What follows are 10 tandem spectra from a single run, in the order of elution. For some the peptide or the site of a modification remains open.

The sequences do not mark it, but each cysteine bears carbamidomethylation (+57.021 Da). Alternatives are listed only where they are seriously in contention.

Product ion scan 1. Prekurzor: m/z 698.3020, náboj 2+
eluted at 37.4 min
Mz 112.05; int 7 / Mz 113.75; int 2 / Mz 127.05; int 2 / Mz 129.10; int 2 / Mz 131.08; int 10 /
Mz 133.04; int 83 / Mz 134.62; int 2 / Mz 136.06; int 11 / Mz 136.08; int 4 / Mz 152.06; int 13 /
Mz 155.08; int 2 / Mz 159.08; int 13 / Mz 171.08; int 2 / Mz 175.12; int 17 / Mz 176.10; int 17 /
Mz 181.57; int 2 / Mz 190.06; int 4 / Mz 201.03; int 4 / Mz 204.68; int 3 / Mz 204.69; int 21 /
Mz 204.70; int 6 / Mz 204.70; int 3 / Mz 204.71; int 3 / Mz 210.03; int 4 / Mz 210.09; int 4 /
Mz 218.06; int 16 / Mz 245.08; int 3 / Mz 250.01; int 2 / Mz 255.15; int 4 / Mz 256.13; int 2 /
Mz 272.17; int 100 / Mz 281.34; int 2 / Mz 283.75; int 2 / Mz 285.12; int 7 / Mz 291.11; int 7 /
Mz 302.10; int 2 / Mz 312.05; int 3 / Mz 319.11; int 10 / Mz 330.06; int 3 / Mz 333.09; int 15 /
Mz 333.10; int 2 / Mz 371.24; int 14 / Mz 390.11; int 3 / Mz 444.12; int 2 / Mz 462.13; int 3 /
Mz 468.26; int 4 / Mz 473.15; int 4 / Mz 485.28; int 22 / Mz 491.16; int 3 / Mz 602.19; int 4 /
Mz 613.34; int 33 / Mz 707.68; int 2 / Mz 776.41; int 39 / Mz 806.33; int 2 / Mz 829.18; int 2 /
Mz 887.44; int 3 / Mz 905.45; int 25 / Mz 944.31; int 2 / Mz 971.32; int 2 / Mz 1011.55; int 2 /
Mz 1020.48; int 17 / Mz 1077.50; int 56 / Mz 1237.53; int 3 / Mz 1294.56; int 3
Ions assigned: y1 (175.12) | y2 (272.17) | y3 (371.24) | y4 (485.28) | y5 (613.34) | y6 (776.41) | y7 (905.45) | y8 (1020.48) | y9 (1077.50) | y10 (1237.53) | y11 (1294.56) | b2 (159.08) | b3 (319.11) | b5 (491.16) | y2-NH3 (255.15) | y4-NH3 (468.26) | y7-H2O (887.44) | b5-H2O (473.15) | b6-H2O (602.19) | a2 (131.08) | a3 (291.11) | int GC-CO (190.06) | int GC (218.06) | int DE (245.08) | int GDE (302.10) | int CGD (333.09) | int GCGD (390.11) | int CGDE (462.13) | imm C(cam) (133.04) | imm Y (136.08)
Putative peptide: TGCGDEYQNVPR (99%)
Modified residues: only the fixed ones | Formula: C56H86N18O22S | Intensity explained: 78% | Residues the ladder does not order: none

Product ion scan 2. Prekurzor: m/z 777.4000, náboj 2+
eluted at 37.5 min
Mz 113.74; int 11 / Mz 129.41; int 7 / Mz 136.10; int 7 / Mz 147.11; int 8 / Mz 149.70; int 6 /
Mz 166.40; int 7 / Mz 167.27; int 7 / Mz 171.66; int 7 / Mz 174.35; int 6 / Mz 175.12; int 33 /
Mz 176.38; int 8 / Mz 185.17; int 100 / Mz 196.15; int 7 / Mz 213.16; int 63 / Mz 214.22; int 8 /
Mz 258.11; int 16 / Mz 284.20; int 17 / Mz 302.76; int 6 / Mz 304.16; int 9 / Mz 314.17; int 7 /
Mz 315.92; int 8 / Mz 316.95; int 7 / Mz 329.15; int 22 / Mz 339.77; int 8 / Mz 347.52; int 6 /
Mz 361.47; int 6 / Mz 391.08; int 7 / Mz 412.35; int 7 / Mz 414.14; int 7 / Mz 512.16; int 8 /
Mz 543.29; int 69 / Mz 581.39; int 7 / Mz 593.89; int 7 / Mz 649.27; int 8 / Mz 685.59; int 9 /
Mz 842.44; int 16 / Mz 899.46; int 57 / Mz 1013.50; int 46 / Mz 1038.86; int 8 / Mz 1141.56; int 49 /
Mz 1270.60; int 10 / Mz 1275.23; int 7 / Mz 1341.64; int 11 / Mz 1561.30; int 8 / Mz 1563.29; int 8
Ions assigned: y1 (175.12) | y2 (304.16) | y5 (543.29) | y8 (842.44) | y9 (899.46) | y10 (1013.50) | y12 (1141.56) | y13 (1270.60) | y14 (1341.64) | b2 (213.16) | b3 (284.20) | a2 (185.17) | int AEG (258.11) | int IAE (314.17) | int AEGA (329.15)
Putative peptide: VIAEGANGPTTPAAER (99%)
Modified residues: none | Formula: C65H108N20O24 | Intensity explained: 70% | Residues the ladder does not order: V1-I2, G5-A6, P9-T11, P12-A14

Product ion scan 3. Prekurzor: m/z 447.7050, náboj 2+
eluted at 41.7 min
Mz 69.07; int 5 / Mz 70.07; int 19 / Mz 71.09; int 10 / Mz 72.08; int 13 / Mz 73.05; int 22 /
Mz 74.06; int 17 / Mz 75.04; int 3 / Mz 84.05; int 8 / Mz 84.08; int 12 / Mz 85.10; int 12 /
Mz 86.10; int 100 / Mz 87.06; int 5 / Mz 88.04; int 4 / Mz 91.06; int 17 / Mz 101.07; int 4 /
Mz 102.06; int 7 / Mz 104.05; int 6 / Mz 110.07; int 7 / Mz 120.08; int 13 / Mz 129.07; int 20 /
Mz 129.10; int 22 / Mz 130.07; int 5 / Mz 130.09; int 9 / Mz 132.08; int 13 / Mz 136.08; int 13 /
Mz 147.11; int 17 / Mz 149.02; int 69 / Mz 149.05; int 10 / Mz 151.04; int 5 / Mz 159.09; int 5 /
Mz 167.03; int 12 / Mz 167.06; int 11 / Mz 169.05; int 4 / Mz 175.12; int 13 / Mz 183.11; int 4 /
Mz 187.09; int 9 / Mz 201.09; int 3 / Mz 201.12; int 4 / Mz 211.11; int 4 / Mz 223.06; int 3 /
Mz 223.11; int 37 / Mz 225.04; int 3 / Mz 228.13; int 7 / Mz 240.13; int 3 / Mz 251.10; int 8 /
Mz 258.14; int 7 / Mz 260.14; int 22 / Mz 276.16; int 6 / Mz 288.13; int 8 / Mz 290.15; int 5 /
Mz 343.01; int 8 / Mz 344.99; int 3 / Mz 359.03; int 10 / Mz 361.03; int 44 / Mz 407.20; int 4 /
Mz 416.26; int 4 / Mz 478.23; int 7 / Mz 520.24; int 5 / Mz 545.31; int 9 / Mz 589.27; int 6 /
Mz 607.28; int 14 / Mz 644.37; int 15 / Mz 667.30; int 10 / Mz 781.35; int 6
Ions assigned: y1 (147.11) | y2 (276.16) | y3 (407.20) | y4 (478.23) | y5 (607.28) | b2 (288.13) | y1-H2O (129.10) | y1-NH3 (130.09) | y2-H2O (258.14) | y5-H2O (589.27) | a1 (74.06) | a2 (260.14) | imm E-H2O (84.05) | imm K-NH3 (84.08) | imm E (102.06) | imm M (104.05) | imm W (159.09)
Putative peptide: TWEAMEK (99%)
Modified residues: none | Formula: C39H59N9O13S | Intensity explained: 22% | Residues the ladder does not order: T1-W2

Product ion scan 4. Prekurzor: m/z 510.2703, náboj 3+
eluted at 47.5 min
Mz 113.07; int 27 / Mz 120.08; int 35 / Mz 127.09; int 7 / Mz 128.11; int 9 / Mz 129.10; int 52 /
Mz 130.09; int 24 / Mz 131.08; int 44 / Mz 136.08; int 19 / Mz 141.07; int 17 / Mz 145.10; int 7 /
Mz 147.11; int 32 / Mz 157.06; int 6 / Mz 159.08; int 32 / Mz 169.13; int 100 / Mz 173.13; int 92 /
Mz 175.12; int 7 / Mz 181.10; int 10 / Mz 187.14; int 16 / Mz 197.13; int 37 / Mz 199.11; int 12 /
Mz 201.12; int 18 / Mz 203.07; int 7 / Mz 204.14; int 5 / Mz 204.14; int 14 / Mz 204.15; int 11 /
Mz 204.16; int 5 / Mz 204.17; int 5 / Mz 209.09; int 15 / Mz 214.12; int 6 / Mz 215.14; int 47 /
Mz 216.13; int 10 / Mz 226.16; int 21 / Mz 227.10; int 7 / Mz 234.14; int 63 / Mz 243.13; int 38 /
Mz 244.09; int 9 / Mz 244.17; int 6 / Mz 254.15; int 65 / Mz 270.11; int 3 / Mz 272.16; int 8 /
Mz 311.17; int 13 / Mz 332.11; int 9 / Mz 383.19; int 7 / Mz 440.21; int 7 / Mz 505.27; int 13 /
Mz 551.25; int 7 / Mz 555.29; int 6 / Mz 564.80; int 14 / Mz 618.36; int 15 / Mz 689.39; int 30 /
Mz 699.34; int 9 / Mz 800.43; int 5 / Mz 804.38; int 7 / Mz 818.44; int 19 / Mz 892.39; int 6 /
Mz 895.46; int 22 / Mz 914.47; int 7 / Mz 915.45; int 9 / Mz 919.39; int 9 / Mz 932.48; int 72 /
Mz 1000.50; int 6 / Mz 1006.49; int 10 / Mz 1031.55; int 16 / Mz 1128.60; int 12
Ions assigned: y1 (147.11) | y2 (234.14) | y4 (505.27) | y5 (618.36) | y6 (689.39) | y7 (818.44) | y8 (932.48) | y9 (1031.55) | y10 (1128.60) | y10++ (564.80) | b2 (159.08) | b3 (272.16) | y1-H2O (129.10) | y1-NH3 (130.09) | y2-H2O (216.13) | y7-H2O (800.43) | y8-H2O (914.47) | y8-NH3 (915.45) | b2-H2O (141.07) | b3-H2O (254.15) | b4-H2O (383.19) | a2 (131.08) | a3 (244.17) | int PV-CO (169.13) | int TI-CO (187.14) | int PV (197.13) | int EP-CO (199.11) | int DS (203.07) | int EP-H2O (209.09) | int VN (214.12) | int TI (215.14) | int EP (227.10) | int IE (243.13) | int NE (244.09) | int PVN (311.17) | int EPVN (440.21)
Putative peptide: GTIEPVNEAIRDSK (99%)
Modified residues: none | Formula: C64H109N19O24 | Intensity explained: 69% | Residues the ladder does not order: G1-T2, R11-D12

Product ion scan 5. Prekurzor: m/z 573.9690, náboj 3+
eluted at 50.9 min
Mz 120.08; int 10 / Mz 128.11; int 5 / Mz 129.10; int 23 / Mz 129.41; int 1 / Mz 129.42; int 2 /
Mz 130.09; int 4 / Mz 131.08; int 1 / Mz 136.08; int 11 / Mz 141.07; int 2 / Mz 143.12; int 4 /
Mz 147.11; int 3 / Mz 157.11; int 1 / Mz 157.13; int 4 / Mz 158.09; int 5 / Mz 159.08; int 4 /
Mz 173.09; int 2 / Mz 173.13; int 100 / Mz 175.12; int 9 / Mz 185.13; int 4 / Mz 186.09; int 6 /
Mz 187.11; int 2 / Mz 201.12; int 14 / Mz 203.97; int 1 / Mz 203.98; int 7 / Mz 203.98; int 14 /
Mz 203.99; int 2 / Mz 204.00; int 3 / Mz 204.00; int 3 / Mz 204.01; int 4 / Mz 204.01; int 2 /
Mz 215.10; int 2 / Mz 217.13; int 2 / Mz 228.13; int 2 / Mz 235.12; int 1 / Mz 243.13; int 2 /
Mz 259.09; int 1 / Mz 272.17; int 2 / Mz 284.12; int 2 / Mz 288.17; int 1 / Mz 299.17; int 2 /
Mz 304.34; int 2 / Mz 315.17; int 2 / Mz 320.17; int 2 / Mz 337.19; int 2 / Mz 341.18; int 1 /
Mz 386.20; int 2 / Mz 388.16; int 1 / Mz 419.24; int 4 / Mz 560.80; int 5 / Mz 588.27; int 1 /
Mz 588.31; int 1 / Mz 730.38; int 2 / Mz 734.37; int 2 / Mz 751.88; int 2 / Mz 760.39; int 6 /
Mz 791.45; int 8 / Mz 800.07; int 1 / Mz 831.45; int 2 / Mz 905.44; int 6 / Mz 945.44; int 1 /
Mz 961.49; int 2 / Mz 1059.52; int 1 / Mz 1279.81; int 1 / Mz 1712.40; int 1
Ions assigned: y1 (175.12) | y3 (419.24) | y4++ (288.17) | y8++ (560.80) | y12++ (760.39) | b2 (201.12) | b3 (315.17) | b4 (386.20) | y1-H2O (157.11) | y1-NH3 (158.09) | y12-NH3++ (751.88) | a2 (173.13) | int NA (186.09) | int VD-CO (187.11) | int VD (215.10) | int IN (228.13) | int INA (299.17) | int YR (320.17) | imm F (120.08) | imm Y (136.08)
Putative peptide: SINAVDYRPERPFR (99%)
Modified residues: none | Formula: C76H118N24O22 | Intensity explained: 57% | Residues the ladder does not order: S1-I2, V5-D6, Y7-E10, P12-F13

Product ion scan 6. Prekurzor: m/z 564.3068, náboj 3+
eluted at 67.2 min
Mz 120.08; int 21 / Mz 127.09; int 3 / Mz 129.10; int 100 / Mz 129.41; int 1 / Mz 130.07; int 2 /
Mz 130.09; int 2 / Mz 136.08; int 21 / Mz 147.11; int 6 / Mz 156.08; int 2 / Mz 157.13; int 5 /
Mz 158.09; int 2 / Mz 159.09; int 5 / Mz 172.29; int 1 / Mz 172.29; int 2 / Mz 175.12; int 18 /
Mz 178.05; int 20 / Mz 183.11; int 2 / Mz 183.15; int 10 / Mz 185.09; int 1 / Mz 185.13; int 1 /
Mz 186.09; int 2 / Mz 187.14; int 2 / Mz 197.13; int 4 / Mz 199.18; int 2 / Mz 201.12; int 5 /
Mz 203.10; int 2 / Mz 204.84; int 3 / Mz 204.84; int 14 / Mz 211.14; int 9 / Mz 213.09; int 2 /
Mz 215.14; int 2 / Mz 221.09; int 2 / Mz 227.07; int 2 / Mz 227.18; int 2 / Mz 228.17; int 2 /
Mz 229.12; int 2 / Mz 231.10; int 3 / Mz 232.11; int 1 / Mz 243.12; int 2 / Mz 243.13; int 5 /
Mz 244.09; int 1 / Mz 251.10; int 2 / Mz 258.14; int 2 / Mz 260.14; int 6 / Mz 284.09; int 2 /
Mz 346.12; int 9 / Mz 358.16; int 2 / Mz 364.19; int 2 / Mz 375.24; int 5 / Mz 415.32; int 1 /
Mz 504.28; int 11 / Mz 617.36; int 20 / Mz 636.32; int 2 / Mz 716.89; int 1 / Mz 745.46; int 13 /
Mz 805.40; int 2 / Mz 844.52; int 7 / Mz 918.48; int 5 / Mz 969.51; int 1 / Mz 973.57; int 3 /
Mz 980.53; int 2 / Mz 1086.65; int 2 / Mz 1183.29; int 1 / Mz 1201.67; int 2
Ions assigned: y1 (175.12) | y3 (375.24) | y4 (504.28) | y5 (617.36) | y6 (745.46) | y7 (844.52) | y8 (973.57) | y9 (1086.65) | y10 (1201.67) | b2 (260.14) | y1-NH3 (158.09) | b2-NH3 (243.12) | int TED (346.12) | int EDL (358.16)
Putative peptide: MKTEDLEVKLESLR (99%)
Modified residues: none | Formula: C72H127N19O25S | Intensity explained: 25% | Residues the ladder does not order: M1-K2, T3-E4, S12-L13

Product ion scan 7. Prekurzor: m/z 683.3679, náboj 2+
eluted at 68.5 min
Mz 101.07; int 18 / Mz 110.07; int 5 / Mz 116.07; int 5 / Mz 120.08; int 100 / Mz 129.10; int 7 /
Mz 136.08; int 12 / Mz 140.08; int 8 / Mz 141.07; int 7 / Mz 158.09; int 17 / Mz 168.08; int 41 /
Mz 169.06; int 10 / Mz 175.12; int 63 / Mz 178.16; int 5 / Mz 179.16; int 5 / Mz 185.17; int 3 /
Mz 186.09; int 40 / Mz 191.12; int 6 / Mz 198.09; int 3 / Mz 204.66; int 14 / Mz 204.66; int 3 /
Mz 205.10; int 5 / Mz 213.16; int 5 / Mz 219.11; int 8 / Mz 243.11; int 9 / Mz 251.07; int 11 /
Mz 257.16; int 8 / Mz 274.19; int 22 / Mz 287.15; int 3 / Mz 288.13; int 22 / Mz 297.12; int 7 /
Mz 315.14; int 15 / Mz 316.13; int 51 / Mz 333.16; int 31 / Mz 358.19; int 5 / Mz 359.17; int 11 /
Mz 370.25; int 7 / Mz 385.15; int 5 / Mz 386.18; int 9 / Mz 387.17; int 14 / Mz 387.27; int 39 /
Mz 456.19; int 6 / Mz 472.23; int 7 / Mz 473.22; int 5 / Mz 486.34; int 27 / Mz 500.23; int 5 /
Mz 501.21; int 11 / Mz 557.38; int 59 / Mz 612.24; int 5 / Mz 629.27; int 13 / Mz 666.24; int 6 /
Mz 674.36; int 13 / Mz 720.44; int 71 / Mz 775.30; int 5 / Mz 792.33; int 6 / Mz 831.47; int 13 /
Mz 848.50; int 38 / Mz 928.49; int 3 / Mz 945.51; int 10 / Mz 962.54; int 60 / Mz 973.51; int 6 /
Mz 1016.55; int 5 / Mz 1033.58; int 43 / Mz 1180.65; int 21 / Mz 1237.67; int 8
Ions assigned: y1 (175.12) | y2 (274.19) | y3 (387.27) | y4 (486.34) | y5 (557.38) | y6 (720.44) | y7 (848.50) | y8 (962.54) | y9 (1033.58) | y10 (1180.65) | y11 (1237.67) | b2 (186.09) | b3 (333.16) | y2-NH3 (257.16) | y3-NH3 (370.25) | y7-NH3 (831.47) | y8-NH3 (945.51) | y9-NH3 (1016.55) | b2-H2O (168.08) | b2-NH3 (169.06) | b3-H2O (315.14) | b3-NH3 (316.13) | b4-H2O (386.18) | b4-NH3 (387.17) | b5-H2O (500.23) | b5-NH3 (501.21) | b6-NH3 (629.27) | b7-NH3 (792.33) | a1 (101.07) | a2 (158.09) | parent-H2O++ (674.36) | int VL-CO (185.17) | int FA-CO (191.12) | int GF (205.10) | int VL (213.16) | int FA (219.11) | int NQ (243.11) | imm F (120.08) | imm Y (136.08)
Putative peptide: QGFANQYAVLVR (99%)
Modified residues: none | Formula: C62H96N18O17 | Intensity explained: 85% | Residues the ladder does not order: none

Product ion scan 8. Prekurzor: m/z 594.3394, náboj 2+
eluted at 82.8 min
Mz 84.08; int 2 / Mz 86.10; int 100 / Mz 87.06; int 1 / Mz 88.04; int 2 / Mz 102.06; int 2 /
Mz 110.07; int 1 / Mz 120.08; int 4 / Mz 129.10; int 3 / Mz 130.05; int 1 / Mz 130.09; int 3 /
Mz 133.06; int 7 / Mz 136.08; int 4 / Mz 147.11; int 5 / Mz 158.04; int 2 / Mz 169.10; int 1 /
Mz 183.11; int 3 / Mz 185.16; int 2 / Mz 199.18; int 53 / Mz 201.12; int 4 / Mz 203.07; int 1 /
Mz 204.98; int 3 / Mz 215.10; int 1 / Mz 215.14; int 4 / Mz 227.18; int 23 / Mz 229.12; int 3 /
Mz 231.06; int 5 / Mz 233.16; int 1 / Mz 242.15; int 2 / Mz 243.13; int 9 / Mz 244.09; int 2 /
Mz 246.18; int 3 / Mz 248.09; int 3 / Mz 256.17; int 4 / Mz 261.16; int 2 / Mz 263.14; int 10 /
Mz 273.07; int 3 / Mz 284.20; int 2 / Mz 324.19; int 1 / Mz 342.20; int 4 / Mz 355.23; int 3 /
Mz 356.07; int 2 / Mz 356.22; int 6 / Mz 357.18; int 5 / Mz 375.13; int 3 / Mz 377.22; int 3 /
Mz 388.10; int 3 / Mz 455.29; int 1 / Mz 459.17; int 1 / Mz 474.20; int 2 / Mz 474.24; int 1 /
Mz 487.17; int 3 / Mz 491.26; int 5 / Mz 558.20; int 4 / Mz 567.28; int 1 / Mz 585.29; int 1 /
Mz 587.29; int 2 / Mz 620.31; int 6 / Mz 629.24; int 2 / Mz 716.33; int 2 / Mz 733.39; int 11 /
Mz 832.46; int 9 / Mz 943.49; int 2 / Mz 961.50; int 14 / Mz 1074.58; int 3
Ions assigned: y1 (147.11) | y2 (246.18) | y3 (377.22) | y4 (491.26) | y5 (620.31) | y6 (733.39) | y7 (832.46) | y8 (961.50) | y9 (1074.58) | b2 (227.18) | b3 (356.22) | b4 (455.29) | y1-H2O (129.10) | y1-NH3 (130.09) | y4-NH3 (474.24) | y8-H2O (943.49) | a2 (199.18) | int EV-CO (201.12) | int LE-CO (215.14) | int EV (229.12) | int LE (243.13) | int EN (244.09) | int LEV-H2O (324.19) | int LEV (342.20) | int IEN (357.18) | int ENM (375.13) | int ENMV (474.20) | imm K-NH3 (84.08) | imm L/I (86.10) | imm N (87.06) | imm E (102.06)
Putative peptide: ILEVIENMVK (99%)
Modified residues: none | Formula: C53H94N12O16S | Intensity explained: 77% | Residues the ladder does not order: none

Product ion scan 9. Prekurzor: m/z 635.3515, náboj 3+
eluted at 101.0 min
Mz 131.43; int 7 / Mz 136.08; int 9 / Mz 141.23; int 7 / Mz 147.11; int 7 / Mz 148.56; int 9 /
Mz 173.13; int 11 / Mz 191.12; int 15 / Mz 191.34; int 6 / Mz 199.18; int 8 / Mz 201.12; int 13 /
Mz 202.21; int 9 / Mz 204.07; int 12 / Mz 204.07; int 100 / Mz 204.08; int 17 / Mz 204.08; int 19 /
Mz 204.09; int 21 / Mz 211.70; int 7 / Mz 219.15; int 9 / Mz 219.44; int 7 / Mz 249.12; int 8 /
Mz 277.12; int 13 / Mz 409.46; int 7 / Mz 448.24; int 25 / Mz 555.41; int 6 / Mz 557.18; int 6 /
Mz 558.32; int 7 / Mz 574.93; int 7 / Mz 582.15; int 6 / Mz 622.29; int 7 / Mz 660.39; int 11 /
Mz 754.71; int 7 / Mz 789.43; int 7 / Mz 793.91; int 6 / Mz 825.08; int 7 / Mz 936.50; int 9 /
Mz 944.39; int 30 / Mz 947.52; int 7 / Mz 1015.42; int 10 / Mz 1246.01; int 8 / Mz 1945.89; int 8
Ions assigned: y1 (147.11) | y4 (448.24) | y6 (660.39) | y7 (789.43) | y8 (936.50) | a2 (199.18)
Putative peptide: ILVGTNAGEIFEVLATEK (90%)
Modified residues: none | Formula: C86H142N20O28 | Intensity explained: 14% | Residues the ladder does not order: I1-I10, V13-L14, A15-E17

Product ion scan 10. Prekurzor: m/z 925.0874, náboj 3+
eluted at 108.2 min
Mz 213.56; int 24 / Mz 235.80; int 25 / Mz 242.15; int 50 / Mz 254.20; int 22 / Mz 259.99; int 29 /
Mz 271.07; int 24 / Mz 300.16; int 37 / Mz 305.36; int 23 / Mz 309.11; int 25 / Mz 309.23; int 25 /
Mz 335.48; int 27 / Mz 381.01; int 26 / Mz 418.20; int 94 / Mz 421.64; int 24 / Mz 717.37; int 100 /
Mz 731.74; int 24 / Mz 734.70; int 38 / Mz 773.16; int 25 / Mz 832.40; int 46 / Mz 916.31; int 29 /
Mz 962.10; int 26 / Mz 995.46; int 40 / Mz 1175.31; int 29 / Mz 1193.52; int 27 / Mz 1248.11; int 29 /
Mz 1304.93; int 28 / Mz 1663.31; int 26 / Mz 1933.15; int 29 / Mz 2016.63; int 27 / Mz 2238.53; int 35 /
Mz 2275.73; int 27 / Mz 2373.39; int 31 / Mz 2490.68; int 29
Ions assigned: y3 (418.20) | y5 (717.37) | y6 (832.40) | y7 (995.46) | b3 (300.16) | y9-CH4SO (1193.52)
Putative peptide: DALQLQQFIQDSEDM[+15.9949]YDWLNER (60%)

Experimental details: Cleaved with trypsin. Recorded on Q Exactive.